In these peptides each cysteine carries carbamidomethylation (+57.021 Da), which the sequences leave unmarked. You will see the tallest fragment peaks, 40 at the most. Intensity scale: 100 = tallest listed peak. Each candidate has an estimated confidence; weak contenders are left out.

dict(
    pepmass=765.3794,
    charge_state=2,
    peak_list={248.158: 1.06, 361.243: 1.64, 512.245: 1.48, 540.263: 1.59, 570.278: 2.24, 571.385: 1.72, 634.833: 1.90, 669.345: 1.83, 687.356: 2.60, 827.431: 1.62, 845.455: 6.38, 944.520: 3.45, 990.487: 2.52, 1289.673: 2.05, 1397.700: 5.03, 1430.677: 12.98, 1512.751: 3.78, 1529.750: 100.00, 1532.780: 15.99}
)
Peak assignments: 512.245: y4, 540.263: b5, 634.833: b10 2+, 827.431: y6, 990.487: y7, 1397.700: b11, 1430.677: y11, 1529.750: precursor
Proposed sequence: VPDDIYK[hydroxyisobutyryl]THLEN, fairly confident, 90%
Mods: hydroxyisobutyrylation on K7 | Formula: C68H104N16O24 | Monoisotopic mass: 1528.7409 Da | Error: +2.2 ppm | Matched intensity: 75% | Cleavages seen: 6 of 11 | Source protein: 26S proteasome non-ATPase regulatory subunit 2 (Psmd2, Q8VDM4) | Position in protein: 344-355 | Organism: Mus musculus | Neutral mass: 1528.744 Da | Specificity: one end was not made by the enzyme | Residues the ladder does not order: P2-I5, K7-T8, H9-L10

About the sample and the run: Source species: Mus musculus. Kidney tissue ground in liquid nitrogen and lysed in 8 M urea with deacetylase inhibitors (NAM, TSA). Proteins reduced with DTT, alkylated with iodoacetamide and digested with trypsin. Lactyl-lysine peptides enriched, analysed by LC-MS/MS on a timsTOF Pro. Sample conditions: material: kidney. For digestion, trypsin was used. The mass spectrometer used for acquisition was timsTOF Pro. The software merged each recognised isotope cluster into one peak at charge 1.